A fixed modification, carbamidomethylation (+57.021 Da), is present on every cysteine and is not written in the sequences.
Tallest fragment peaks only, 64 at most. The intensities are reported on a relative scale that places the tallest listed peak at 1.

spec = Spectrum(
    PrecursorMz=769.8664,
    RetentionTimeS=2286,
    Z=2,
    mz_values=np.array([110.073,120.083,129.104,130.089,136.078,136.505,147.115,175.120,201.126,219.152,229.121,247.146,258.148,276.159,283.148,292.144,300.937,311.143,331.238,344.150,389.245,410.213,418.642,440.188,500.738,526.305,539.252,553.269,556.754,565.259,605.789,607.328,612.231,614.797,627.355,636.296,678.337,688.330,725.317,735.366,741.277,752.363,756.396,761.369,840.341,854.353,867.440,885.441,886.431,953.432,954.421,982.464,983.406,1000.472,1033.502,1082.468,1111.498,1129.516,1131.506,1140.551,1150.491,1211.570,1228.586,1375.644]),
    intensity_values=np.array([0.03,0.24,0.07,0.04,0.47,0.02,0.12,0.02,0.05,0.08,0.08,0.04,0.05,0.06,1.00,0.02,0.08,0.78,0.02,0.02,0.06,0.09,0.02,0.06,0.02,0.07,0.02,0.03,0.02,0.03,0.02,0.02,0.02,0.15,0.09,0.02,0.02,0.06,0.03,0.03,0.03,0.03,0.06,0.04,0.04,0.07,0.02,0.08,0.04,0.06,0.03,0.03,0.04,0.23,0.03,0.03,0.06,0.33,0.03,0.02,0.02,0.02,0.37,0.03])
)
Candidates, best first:
1) YFVEDEETHIEK (high)
Modified residues: none
Calculated monoisotopic mass: 1537.6937 Da
Explained intensity: 85%
Cleavages seen: 11 of 11
Protein match: Fructose-1,6-bisphosphatase class 3 (fbp, A0AAW9K4C8)
Location: 493-504
Organism: Carnobacterium maltaromaticum
Peaks accounted for: {"y1": 147.115, "y2": 276.159, "y3": 389.245, "y4": 526.305, "y5": 627.355, "y6": 756.396, "y7": 885.441, "y8": 1000.472, "y8++": 500.738, "y9": 1129.516, "y9++": 565.259, "y10": 1228.586, "y10++": 614.797, "y11": 1375.644, "y11++": 688.330, "b2": 311.143, "b3": 410.213, "b4": 539.252, "b9": 1150.491, "y1-H2O": 129.104, "y1-NH3": 130.089, "y2-H2O": 258.148, "y7-H2O": 867.440, "y8-H2O": 982.464, "y9-H2O": 1111.498, "y10-NH3": 1211.570, "y10-H2O++": 605.789, "a2": 283.148, "int(VE-CO)": 201.126, "int(FV-CO)": 219.152, "int(VE)": 229.121, "int(FV)": 247.146, "int(VED)": 344.150, "immonium H": 110.073, "immonium F": 120.083, "immonium Y": 136.078}

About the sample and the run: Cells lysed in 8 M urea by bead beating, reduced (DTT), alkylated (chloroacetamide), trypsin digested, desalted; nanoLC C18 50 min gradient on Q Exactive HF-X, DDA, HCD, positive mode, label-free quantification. Experimental condition: material: bacterial cells; medium: meat simulation medium; time: exponential growth phase. Proteins were subjected to digestion with trypsin. Setup: Q Exactive HF-X, HCD.